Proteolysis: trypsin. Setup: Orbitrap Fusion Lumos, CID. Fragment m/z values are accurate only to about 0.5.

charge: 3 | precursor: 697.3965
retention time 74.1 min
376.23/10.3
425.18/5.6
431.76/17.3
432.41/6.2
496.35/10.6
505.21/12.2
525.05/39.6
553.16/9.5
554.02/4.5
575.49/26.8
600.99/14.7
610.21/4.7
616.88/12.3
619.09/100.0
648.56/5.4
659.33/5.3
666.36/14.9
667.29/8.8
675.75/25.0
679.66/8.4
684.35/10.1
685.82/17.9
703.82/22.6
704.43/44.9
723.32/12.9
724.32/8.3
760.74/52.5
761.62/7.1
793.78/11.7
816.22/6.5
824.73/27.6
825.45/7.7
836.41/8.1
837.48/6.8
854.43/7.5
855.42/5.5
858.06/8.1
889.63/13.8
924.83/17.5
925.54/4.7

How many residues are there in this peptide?
15 residues in total.

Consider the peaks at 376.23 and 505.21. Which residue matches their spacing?
The residue matching the gap of 128.98 is glutamate (E), residue mass 129.04.

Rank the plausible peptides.
ELAEQLGLSTGEK(+229.16)EK(+229.16) (almost certain, 99%)

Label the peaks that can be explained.
619.09 [y7(2+)], 760.74 [y10(2+)], 525.05 [y5(2+)], 824.73 [y11(2+)], 575.49 [y6(2+)], 675.75 [y8(2+)], 703.82 [y9(2+)], 924.83 [y13(2+)], 431.76 [y3(2+)], 666.36 [b6-H2O or y8-H2O(2+)], 723.32 [b7-H2O], 616.88 [y13(3+)], 505.21 [y2], 793.78 [b13(2+)], 496.35 [y4(2+)], 376.23 [y1], 684.35 [b6], 553.16 [b5-H2O], 836.41 [b8-H2O], 858.06 [b14(2+)], 854.43 [b8], 425.18 [b4-H2O], 554.02 [b5-H2O iso1]

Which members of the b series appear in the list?
b6, b8, b13 and b14.

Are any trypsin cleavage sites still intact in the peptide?
missed=1; after K13.

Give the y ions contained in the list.
y1, y2, y3, y4, y5, y6, y7, y8, y9, y10, y11 and y13.

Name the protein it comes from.
Eukaryotic translation initiation factor 3 subunit G (EIF3G, O75821), residues 181 to 195.